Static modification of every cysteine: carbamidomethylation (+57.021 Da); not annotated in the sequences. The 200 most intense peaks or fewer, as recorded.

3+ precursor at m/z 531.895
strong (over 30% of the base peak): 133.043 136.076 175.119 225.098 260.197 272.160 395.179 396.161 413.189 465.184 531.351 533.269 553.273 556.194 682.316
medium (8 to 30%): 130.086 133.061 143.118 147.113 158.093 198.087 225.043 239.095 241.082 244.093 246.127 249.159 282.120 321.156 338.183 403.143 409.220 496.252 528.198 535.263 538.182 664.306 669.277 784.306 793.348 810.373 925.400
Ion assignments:
y1 +R 175.119
y2 +Y 338.183
y3 +A 409.220
y4 +S 496.252
y5 +G 553.273
y6 +E 682.316
y7 +Q 810.373
y8 +D 925.400
b2 +HS 225.098
b3 +G 282.120
b4 +N 396.161
b5 +C 556.194
b6 +I 669.277
b7 +D 784.306
y1-NH3 158.093
y2-NH3 321.156
y5-H2O 535.263
y6-H2O 664.306
y7-NH3 793.348
b5-H2O 538.182
a5 528.198
int(DQ) 244.093
Imm-C(cam) 133.043
Imm-Y 136.076
Proposed peptide: HSGNCIDQEGSAYR, 99%
Chemical formula: C63H96N22O25S; Share of listed intensity explained: 62%; Bonds covered: 12 of 13; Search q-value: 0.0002; Order taken from the database: H1-S2

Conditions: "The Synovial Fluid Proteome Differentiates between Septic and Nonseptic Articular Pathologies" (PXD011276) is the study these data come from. The analysed material came from Equus caballus. Experimental condition: material: synovial fluid; health: osteoarthritis; extract: ProteoMiner low-abundance protein enrichment, on-bead tryptic digest. Protease for the digest: trypsin. The instrument in this experiment was Q Exactive.